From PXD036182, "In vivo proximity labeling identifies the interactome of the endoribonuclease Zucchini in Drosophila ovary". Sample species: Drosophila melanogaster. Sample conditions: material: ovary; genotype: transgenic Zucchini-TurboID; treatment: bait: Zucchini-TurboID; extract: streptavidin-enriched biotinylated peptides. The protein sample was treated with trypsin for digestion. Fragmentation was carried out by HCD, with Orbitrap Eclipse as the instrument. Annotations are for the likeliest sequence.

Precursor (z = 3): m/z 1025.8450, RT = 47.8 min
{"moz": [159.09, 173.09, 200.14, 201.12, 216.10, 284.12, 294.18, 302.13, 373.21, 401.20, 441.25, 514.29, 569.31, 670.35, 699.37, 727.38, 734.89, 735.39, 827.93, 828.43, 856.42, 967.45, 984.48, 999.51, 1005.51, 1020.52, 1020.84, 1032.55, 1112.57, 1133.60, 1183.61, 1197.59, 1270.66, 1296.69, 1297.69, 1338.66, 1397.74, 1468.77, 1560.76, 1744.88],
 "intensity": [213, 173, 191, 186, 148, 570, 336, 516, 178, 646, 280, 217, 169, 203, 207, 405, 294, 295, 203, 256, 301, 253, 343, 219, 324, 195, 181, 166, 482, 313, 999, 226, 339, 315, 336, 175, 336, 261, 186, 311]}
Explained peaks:
- y2 +FK, 294.18
- y3 +F, 441.25
- y5 +GA, 569.31
- y6 +T, 670.35
- y7 +G, 727.38
- y8 +E, 856.42
- y9 +Q, 984.48
- y10 +K, 1112.57
- y11 +A, 1183.61
- y12 +I, 1296.69
- y13 +T, 1397.74
- y13^2, 699.37
- y14 +A, 1468.77
- y14^2, 734.89
- y15^2 +W, 827.93
- b2 +AT, 173.09
- b3 +E, 302.13
- b4 +V, 401.20
- b5 +I, 514.29
- y9-NH3, 967.45
- b3-H2O, 284.12
- a4, 373.21
- internal-AK, 200.14
- internal-NT, 216.10
- immonium W, 159.09
- y14^2 isotope, 735.39
- y15^2 isotope, 828.43
- y12 isotope, 1297.69
Plausible peptides: {"ATEVIYKNTLHC(triox)WATIAKQEGTGAFFK": "good"}
PTMs: trioxidation on C12 | Calculated monoisotopic mass: 3074.5172 Da | Backbone bonds with an ion: 17 of 26 | Source protein: ADP,ATP carrier protein (sesB, Q26365) | Residues: 260-286 | Organism: Drosophila melanogaster | Observed mass: 3074.513 Da | Residues the ladder does not order: A1-T2, Y6-C12, G23-A24, F26-K27